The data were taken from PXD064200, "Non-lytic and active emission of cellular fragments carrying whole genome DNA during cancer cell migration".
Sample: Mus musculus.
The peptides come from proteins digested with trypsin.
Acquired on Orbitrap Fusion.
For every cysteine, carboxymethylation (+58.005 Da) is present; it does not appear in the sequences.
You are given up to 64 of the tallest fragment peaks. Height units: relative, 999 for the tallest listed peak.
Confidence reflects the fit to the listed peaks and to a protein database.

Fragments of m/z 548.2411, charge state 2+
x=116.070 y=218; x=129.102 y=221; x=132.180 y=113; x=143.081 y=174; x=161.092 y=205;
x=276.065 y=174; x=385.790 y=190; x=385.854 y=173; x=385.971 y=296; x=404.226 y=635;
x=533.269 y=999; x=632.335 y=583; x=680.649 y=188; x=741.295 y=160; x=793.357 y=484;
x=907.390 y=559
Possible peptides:
- STNCVEGTAR (very high)
Modified residues: only the fixed ones | Formula: C41H70N14O19S | Calculated monoisotopic mass: 1094.4662 Da | Mass error: +1.3 ppm | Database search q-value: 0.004 | Neutral mass: 1094.468 Da | Termini: one end was not made by the enzyme | Residues whose order the peaks leave open: S1-T2, G7-R10
Fragment matches:
m/z 404.23: y4
m/z 533.27: y5 +E
m/z 632.34: y6 +V
m/z 793.36: y7 +C
m/z 907.39: y8 +N
m/z 161.09: a2
m/z 276.07: NC internal